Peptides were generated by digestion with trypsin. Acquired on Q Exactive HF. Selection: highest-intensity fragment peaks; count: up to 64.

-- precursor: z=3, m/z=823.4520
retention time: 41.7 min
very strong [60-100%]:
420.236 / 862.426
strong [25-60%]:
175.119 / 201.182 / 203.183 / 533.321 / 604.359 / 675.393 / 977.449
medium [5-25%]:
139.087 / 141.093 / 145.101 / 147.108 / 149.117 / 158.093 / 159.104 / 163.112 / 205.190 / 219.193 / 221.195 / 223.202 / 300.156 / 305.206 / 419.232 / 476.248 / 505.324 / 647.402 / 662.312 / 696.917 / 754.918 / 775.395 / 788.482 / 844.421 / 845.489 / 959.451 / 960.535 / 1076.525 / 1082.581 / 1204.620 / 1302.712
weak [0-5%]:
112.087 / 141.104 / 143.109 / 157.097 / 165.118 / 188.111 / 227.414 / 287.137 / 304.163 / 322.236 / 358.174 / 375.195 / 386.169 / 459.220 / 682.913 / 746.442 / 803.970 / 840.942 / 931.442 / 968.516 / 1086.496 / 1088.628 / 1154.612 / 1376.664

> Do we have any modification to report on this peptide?
Yes. Reportable: an iTRAQ 8-plex tag on the N-terminus, an iTRAQ 8-plex tag on K8 and deamidation on N10.

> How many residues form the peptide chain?
Residues: 18.

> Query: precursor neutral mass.
Neutral mass: 2467.334 Da; formula: (m/z − 1.00728) × 3.

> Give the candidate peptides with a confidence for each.
[iTRAQ8plex]-DLAALGDK[iTRAQ8plex]VN[Deamidated]SLGETAER, confident

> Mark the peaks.
112.087 is immonium R-NH3, 158.093 is y1-NH3+, 175.119 is y1+, 287.137 is y2-NH3+, 300.156 is internal LGE, 304.163 is y2+, 358.174 is y3-NH3+, 375.195 is y3+, 420.236 is b1+, 459.220 is y4-NH3+, 476.248 is y4+, 505.324 is a2+, 533.321 is b2+, 604.359 is b3+, 647.402 is a4+, 662.312 is y6+, 675.393 is b4+, 696.917 is b8++, 746.442 is b9++, 754.918 is y11++, 775.395 is y7+, 788.482 is b5+, 803.970 is b10++, 840.942 is y13++, 844.421 is y8-H2O+, 845.489 is b6+, 862.426 is y8+, 959.451 is y9-H2O+, 960.535 is b7+, 968.516 is y16++, 977.449 is y9+, 1076.525 is y10+

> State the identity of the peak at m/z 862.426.
m/z 862.426 is y8+: the last 8 residues (SLGETAER), charge 1+.

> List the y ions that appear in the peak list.
y1, y2, y3, y4, y6, y7, y8, y9, y10, y11, y13 and y16.